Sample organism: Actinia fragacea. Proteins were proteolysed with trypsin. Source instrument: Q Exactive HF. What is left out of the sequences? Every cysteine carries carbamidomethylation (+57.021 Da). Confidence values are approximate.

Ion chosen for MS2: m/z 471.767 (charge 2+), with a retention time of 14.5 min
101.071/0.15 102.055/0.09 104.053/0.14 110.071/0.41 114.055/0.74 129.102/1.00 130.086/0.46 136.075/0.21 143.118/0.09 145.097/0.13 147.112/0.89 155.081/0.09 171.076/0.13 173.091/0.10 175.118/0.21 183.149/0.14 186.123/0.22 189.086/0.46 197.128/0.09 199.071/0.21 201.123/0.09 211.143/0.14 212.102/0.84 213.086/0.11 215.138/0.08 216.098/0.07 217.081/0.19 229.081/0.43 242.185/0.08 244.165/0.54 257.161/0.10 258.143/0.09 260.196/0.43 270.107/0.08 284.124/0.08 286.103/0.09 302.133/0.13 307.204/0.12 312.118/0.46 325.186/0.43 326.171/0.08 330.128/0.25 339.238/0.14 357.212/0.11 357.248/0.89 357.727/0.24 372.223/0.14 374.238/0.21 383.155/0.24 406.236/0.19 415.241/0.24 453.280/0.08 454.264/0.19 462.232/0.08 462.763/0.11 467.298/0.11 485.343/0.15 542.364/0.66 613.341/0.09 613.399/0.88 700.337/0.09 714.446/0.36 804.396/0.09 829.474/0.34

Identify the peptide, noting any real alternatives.
  [Acetyl]-ADTAGKPIK (very strong)

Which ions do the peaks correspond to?
147.112,y1
260.196,y2
357.248,y3
485.343,y4
542.364,y5
613.399,y6
307.204,y6 2+
714.446,y7
357.727,y7 2+
829.474,y8
415.241,y8 2+
114.055,b1
229.081,b2
330.128,b3
129.102,y1-H2O
130.086,y1-NH3
242.185,y2-H2O
339.238,y3-H2O
406.236,y8-H2O 2+
312.118,b3-H2O
383.155,b4-H2O
302.133,a3
462.763,precursor-H2O 2+
145.097,internal-TA-CO
155.081,internal-TA-H2O
173.091,internal-TA
183.149,internal-PI-CO
186.123,internal-GK
189.086,internal-DT-CO
199.071,internal-DT-H2O
211.143,internal-PI
217.081,internal-DT
257.161,internal-AGK

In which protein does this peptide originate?
S-(hydroxymethyl)glutathione dehydrogenase (LOC116288230, A0A6P8HDZ0, Actinia tenebrosa), residues 2 to 10.

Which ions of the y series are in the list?
y1, y2, y3, y4, y5, y6, y7 and y8.